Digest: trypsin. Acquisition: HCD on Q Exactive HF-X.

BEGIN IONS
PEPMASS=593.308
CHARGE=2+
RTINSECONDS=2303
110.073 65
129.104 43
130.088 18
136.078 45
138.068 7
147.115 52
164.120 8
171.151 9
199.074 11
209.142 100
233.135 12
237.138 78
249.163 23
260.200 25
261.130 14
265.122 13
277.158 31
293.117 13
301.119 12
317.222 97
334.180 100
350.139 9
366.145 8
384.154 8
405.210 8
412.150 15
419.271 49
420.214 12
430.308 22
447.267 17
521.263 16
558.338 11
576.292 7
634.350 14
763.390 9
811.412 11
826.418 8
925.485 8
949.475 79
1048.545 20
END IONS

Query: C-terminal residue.
Lysine, i.e. K.

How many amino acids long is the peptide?
It contains 10 residues.

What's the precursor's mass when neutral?
Neutral mass: 1184.601 Da; formula: (m/z − 1.00728) × 2.

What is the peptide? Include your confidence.
HVWELTGTDK
Confidence: 0.99
Next best: none found

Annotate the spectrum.
110.073  immonium H
129.104  y1-H2O
130.088  y1-NH3
147.115  y1
209.142  a2
237.138  b2
405.210  b3-H2O
420.214  y4
521.263  y5
634.350  y6
763.390  y7
949.475  y8
1048.545  y9

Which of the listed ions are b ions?
b2.

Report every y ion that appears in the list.
y1, y4, y5, y6, y7, y8 and y9.

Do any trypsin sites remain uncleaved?
Count: 0.

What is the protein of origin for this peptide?
Iron-containing alcohol dehydrogenase (KII88_06245, A0AB35G025, Leuconostoc gelidum), residues 310 to 319.